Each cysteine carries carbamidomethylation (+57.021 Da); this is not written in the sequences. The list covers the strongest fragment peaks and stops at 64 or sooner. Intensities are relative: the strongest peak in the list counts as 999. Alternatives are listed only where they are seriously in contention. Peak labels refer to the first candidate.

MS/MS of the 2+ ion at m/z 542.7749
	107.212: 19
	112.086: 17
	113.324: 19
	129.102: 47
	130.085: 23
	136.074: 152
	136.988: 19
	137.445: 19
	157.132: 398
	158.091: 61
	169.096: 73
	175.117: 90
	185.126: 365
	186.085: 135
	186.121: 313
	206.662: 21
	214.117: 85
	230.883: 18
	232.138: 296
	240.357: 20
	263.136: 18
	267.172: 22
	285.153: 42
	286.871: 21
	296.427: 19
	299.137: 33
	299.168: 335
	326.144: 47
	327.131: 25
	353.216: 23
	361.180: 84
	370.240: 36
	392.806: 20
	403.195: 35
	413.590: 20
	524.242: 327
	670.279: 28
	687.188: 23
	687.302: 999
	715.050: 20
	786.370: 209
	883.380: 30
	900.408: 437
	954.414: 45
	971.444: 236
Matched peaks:
112.086	immonium R-NH3
136.074	immonium Y
157.132	a2
158.091	y1-NH3
175.117	y1
185.126	b2
186.085	AN internal
186.121	NV-CO internal
214.117	NV internal
232.138	y2
263.136	VY internal
285.153	ANV internal
299.137	YY-CO internal
299.168	b3
327.131	YY internal
361.180	y3
524.242	y4
670.279	y5-NH3
687.302	y5
786.370	y6
883.380	y7-NH3
900.408	y7
954.414	y8-NH3
971.444	y8
Best hit: IANVYYEGR
Chance of being right: 0.99
Mods: none
Calculated mass: 1083.5349 Da
Precursor mass error: +0.3 ppm
Bonds covered: 8 of 8
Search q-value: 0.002
Precursor neutral mass: 1083.535 Da

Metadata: The peptides come from proteins digested with trypsin. The experiment used Q Exactive as its mass spectrometer. Fragment peaks have been charge-reduced to 1+ wherever their charge could be determined.